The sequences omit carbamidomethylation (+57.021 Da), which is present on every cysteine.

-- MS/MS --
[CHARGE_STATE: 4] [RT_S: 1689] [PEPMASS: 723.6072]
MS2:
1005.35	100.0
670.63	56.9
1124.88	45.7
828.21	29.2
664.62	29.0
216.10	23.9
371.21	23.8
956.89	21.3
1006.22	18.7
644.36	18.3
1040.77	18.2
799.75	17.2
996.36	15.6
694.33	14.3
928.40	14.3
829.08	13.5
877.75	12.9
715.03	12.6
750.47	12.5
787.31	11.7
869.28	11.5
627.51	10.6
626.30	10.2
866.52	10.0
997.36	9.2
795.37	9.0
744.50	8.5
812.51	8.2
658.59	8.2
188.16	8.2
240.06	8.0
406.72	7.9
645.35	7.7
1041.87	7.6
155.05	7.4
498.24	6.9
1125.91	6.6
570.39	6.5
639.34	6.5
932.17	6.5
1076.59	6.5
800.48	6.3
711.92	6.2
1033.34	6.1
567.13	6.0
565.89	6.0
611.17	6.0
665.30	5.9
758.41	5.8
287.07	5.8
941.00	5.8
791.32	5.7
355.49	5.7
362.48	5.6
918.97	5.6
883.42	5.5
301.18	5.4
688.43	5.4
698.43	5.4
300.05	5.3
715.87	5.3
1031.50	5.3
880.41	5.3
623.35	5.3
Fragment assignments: y13++ at 698.43, y15++ at 799.75, y16++ at 828.21, y17++ at 877.75, y19++ at 956.89, y20++ at 1005.35, y20+++ at 670.63, y21++ at 1040.77, y21+++ at 694.33, y23++ at 1124.88, b2 at 216.10, b3 at 287.07, b7 at 644.36, b8++ at 371.21, b10 at 883.42, b6-H2O at 498.24, b7-H2O at 626.30, b9-NH3 at 795.37, a2 at 188.16, y7-H2O or b9 at 812.51, y27+++ or y17-NH3++ at 869.28, y18++ or y8-NH3 at 928.40, b7 13C at 645.35
Sequence: NTAGGDQPAAPGTVGAMNAAGHDQKLGEKK [90%]
Modifications: none
Calculated mass: 2890.3992 Da
Precursor error: +0.2 ppm
Matched intensity: 58%
Organism: Methylorubrum extorquens
Neutral mass: 2890.400 Da
Residues whose order the peaks leave open: N1-T2, G4-Q7, G12-T13, A16-M17, N18-K30

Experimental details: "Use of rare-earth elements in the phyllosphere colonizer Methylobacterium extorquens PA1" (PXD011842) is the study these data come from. Sample species: Methylorubrum extorquens PA1. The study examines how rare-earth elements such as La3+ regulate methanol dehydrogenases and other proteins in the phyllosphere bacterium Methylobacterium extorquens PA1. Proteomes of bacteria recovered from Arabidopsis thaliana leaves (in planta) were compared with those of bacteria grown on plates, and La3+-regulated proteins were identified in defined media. Recorded for this sample: strain: PA1; material: bacterial cells; setting: in planta (Arabidopsis thaliana phyllosphere). The digesting enzyme was trypsin. MS instrument: Orbitrap Fusion | fragmentation: HCD. Low-resolution MS/MS; allow 0.5 m/z on fragment masses.